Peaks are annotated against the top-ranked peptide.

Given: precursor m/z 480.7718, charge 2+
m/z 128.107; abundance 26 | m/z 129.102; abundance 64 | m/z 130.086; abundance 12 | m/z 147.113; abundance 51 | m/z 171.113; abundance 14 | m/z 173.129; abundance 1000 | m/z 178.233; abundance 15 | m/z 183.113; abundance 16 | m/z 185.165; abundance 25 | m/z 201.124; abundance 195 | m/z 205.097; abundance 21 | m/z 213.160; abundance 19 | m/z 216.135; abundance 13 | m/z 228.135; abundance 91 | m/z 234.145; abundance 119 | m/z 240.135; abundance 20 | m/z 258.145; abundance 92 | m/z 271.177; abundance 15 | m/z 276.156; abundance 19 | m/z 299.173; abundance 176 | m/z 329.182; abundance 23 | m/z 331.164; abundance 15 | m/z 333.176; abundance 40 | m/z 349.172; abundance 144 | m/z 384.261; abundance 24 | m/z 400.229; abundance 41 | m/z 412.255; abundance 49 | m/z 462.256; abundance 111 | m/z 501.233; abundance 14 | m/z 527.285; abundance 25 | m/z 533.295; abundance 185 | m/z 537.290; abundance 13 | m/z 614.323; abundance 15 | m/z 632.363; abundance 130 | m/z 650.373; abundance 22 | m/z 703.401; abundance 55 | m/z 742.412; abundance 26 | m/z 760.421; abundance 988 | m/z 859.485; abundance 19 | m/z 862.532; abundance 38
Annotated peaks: y1 = 147.113; y2 = 234.145; y3 = 349.172; y4 = 462.256; y5 = 533.295; y6 = 632.363; y7 = 703.401; y8 = 760.421; y9 = 859.485; b2 = 201.124; b3 = 258.145; b4 = 329.182; y1-H2O = 129.102; y1-NH3 = 130.086; y2-H2O = 216.135; y3-H2O = 331.164; y8-H2O = 742.412; b2-H2O = 183.113; b3-H2O = 240.135; a2 = 173.129; int. AV = 171.113; int. VGA = 228.135; int. GAVA = 299.173
Possible identities:
- TVGAVAIDSK | 0.99
PTMs: none
Molecular formula: C41H73N11O15
Monoisotopic mass: 959.5288 Da
Mass error: +0.3 ppm
Share of listed intensity explained: 89%
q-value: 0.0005
Neutral mass: 959.529 Da

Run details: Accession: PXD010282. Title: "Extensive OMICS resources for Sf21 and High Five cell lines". Species in the dataset: Spodoptera frugiperda and Trichoplusia ni. Sample details: strain: High Five; material: cells; extract: tryptic peptides, high pH reversed-phase prefractionated; method: MaxQuant Andromeda peak list, HCD FTMS. Proteins were proteolysed with trypsin. Charge deconvolution was applied to those fragments whose charge was readable.